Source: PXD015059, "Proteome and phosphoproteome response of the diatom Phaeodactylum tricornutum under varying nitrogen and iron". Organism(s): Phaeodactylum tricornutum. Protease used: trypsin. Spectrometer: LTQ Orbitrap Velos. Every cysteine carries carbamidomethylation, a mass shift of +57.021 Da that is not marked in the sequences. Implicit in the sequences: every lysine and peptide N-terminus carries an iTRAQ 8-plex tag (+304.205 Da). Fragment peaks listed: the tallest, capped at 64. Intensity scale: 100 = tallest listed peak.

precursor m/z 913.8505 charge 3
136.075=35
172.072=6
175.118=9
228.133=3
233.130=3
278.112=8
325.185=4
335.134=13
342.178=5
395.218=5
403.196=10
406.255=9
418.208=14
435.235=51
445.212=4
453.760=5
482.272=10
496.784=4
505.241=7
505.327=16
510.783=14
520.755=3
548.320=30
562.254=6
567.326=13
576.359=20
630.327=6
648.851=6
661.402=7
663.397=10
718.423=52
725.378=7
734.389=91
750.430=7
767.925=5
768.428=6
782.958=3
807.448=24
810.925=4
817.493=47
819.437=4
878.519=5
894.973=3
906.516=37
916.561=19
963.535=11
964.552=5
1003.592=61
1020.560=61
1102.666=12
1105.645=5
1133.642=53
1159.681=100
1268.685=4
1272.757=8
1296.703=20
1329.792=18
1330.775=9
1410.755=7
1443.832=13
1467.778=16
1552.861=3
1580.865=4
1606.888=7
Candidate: TVASSGVGGLYNGIGVSVVGIIPYR
Confidence: almost certain, 99%
Next best: none
Modifications: only the fixed ones; Formula: C117[13C]7H203N32[15N]O36; Monoisotopic mass: 2738.5274 Da; Error: +0.8 ppm; Explained intensity: 77%; Organism: Phaeodactylum tricornutum; Precursor neutral mass: 2738.530 Da; Order not shown by the fragments: P23-Y24
Fragment assignments: Imm-Y at 136.075, internal NG at 172.072, y1+ at 175.118, internal GGL at 228.133, internal YN at 278.112, internal YNG at 335.134, internal NGIG at 342.178, b1+ at 406.255, y3-NH3+ at 418.208, y3+ at 435.235, b2+ at 505.327, y4+ at 548.320, b3+ at 576.359, y5+ at 661.402, b4+ at 663.397, y6+ at 718.423, b5+ at 750.430, b6+ at 807.448, y7+ at 817.493, a7+ at 878.519, b7+ at 906.516, y8+ at 916.561, b8+ at 963.535, y9+ at 1003.592, b9+ at 1020.560, y10+ at 1102.666, a10+ at 1105.645, b10+ at 1133.642, y11+ at 1159.681, y12+ at 1272.757, b11+ at 1296.703, y13+ at 1329.792, b12+ at 1410.755, y14+ at 1443.832, b13+ at 1467.778, a14+ at 1552.861, b14+ at 1580.865, y15+ at 1606.888